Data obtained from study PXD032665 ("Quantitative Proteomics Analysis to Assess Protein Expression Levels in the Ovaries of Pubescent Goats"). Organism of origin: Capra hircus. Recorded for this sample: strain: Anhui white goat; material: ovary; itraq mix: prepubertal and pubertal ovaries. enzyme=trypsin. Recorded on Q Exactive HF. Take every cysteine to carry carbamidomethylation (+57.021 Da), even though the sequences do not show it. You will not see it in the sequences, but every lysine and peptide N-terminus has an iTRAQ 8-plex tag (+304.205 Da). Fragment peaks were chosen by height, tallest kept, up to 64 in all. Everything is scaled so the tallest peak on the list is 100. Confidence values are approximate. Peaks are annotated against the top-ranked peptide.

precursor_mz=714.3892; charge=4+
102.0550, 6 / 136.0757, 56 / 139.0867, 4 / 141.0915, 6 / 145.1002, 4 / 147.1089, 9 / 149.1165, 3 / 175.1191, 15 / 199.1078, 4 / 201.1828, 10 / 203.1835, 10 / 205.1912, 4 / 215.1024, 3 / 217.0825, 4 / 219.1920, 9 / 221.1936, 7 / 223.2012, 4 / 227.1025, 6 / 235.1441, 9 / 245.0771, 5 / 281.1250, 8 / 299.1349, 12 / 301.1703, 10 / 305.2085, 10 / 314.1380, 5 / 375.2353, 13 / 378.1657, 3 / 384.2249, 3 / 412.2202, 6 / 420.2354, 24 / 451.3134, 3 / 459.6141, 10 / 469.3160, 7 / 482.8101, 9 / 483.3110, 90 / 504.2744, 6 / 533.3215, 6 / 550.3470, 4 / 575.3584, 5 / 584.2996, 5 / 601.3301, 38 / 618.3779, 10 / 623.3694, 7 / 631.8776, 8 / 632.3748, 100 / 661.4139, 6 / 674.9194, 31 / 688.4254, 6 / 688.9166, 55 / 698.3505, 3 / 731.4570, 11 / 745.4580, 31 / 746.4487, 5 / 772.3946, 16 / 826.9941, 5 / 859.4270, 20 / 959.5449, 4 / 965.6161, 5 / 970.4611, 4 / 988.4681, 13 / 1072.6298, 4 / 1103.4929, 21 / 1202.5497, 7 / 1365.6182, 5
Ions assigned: {"102.0550": "E immonium", "136.0757": "Y immonium", "175.1191": "y1", "199.1078": "internal PE-CO", "215.1024": "internal VD", "217.0825": "internal ES", "227.1025": "internal PE", "245.0771": "internal DE", "281.1250": "internal PSN-H2O", "299.1349": "internal PSN", "301.1703": "y5²⁺", "375.2353": "y3", "378.1657": "internal YVD", "412.2202": "internal PSNI", "420.2354": "b1", "483.3110": "b3²⁺", "504.2744": "y4", "533.3215": "b2", "575.3584": "b5²⁺", "584.2996": "y5-NH3", "601.3301": "y5", "623.3694": "b6-H2O²⁺", "632.3748": "b6²⁺", "688.9166": "b7²⁺", "698.3505": "y6-NH3", "745.4580": "b8²⁺", "772.3946": "y7", "826.9941": "b9²⁺", "859.4270": "y8", "965.6161": "b3", "970.4611": "y9-H2O", "988.4681": "y9", "1103.4929": "y10", "1202.5497": "y11", "1365.6182": "y12"}
Peptide: DLKPSNILYVDESGNPESIR
Probability: 0.99
Alternatives: -
Molecular formula: C111[13C]14H204N32[15N]2O41
Calculated mass: 2853.5334 Da
Precursor mass error: -2.0 ppm
Intensity explained: 74%
Cleavages seen: 16 of 19
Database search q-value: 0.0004
Order taken from the database: P4-S5, G14-N15, S18-I19